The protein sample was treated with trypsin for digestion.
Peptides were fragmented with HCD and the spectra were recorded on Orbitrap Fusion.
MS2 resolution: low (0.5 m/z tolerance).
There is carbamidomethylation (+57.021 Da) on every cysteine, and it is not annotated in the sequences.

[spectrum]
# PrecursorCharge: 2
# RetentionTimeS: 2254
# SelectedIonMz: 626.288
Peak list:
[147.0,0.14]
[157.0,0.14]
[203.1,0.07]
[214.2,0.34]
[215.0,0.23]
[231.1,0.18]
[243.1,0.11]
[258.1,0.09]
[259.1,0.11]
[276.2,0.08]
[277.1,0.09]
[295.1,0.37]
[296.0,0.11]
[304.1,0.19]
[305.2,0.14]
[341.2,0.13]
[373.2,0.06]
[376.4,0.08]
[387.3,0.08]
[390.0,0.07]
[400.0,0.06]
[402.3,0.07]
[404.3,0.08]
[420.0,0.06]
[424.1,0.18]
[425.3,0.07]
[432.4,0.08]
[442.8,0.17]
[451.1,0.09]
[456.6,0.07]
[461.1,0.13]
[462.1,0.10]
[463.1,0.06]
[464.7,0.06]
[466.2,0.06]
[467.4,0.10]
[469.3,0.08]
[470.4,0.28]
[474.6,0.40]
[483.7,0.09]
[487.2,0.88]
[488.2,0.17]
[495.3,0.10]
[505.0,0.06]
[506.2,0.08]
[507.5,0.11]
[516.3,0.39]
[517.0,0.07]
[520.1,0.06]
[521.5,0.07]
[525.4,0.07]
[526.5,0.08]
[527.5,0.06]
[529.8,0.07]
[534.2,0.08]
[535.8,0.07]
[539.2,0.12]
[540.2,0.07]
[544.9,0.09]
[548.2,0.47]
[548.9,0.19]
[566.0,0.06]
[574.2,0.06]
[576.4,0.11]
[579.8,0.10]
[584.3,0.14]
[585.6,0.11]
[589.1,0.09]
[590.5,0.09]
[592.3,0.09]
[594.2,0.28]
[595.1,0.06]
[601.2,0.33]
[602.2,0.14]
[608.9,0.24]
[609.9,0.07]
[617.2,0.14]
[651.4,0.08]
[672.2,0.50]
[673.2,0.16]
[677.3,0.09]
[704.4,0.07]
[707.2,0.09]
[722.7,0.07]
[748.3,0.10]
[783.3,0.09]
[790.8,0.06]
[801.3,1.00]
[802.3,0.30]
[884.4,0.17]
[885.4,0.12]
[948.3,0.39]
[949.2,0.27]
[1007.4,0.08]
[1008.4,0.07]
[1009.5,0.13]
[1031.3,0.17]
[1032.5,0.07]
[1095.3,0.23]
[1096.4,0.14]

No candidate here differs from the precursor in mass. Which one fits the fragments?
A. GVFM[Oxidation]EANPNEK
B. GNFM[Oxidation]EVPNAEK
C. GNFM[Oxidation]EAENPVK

The answer is A. Totals of matched b and y ions: 16 for A, 6 for B and 4 for C.

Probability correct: 99%
Marked peaks:
147.0,y1
157.0,b2
258.1,y2-H2O
259.1,y2-NH3
304.1,b3
390.0,y3
451.1,b4
474.6,y8 2+
487.2,y4
488.2,y4 13C
548.2,y9 2+
601.2,y5
602.2,y5 13C
617.2,prec-H2O 2+
672.2,y6
673.2,y6 13C
748.3,b7-NH3
783.3,y7-H2O
801.3,y7
802.3,y7 13C
948.3,y8
949.2,y8 13C
1095.3,y9
1096.4,y9 13C